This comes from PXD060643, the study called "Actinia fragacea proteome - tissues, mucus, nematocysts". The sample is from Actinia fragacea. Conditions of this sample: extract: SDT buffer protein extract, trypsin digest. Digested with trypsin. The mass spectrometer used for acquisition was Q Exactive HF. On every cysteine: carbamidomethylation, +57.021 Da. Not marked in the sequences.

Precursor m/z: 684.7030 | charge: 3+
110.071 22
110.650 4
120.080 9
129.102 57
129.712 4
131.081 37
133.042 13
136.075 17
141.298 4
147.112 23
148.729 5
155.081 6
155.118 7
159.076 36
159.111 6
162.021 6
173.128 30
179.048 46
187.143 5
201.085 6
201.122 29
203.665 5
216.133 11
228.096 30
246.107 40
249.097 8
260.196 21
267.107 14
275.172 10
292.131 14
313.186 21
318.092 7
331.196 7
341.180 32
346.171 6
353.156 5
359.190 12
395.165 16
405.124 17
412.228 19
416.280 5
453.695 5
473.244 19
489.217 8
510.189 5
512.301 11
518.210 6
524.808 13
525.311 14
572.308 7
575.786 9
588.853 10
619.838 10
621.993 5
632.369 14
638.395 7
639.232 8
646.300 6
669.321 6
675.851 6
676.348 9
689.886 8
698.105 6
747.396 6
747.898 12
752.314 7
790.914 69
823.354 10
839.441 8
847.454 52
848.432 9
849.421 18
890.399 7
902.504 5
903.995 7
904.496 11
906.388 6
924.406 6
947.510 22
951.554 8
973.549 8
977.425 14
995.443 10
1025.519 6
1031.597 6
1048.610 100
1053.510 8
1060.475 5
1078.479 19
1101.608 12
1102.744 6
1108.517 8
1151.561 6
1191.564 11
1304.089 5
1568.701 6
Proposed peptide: SASIISDDSKPAELLLHGAK - 0.99
Precursor mass error: -1.3 ppm; Share of listed intensity explained: 56%; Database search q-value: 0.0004; Precursor neutral mass: 2051.087 Da; Cleavage: one end was not made by the enzyme; Order taken from the database: S1-A2, A12-L14, G18-A19
Fragment annotation: 147.112 is y1, 275.172 is y3, 412.228 is y4, 525.311 is y5, 638.395 is y6, 951.554 is y9, 1048.610 is y10, 524.808 is y10++, 588.853 is y11++, 632.369 is y12++, 689.886 is y13++, 747.396 is y14++, 790.914 is y15++, 847.454 is y16++, 903.995 is y17++, 947.510 is y18++, 159.076 is b2, 246.107 is b3, 359.190 is b4, 129.102 is y1-H2O, 201.122 is y2-NH3, 228.096 is b3-H2O, 341.180 is b4-H2O, 131.081 is a2, 331.196 is a4, 201.085 is internal AE, 216.133 is internal SK, 313.186 is internal SKP, 318.092 is internal SDD, 405.124 is internal SDDS, 110.071 is imm(H), 904.496 is y17++ 13C